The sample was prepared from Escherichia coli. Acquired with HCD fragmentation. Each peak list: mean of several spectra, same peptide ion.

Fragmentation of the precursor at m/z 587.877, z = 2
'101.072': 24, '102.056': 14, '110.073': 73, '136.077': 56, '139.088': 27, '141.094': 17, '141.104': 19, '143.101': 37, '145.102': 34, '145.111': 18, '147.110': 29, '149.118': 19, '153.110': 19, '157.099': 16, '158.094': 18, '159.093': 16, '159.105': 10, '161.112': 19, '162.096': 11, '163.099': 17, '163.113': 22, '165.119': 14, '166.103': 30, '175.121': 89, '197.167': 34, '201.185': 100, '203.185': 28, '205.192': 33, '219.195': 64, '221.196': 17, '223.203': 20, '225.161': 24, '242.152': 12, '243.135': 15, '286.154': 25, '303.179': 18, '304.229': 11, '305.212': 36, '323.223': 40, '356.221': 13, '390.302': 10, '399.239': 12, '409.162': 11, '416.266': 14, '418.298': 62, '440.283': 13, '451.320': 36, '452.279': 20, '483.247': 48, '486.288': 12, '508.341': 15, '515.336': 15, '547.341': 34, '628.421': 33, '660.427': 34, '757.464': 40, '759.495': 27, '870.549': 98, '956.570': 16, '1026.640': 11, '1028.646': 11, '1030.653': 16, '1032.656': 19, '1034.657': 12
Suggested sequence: (+304.21)-LELVIQR (high)
Share of listed intensity explained: 29% | Bond coverage: 6 of 6
Interpreted peaks: immonium Q (101.072), immonium E (102.056), y1-NH3 (158.094), y1 (175.121), y2-NH3 (286.154), y2 (303.179), whole tag (305.212), a1 (390.302), y3-NH3 (399.239), y3 (416.266), b1 (418.298), y4 (515.336), b2 (547.341), y5 (628.421), b3 (660.427), y6 (757.464), b4 (759.495)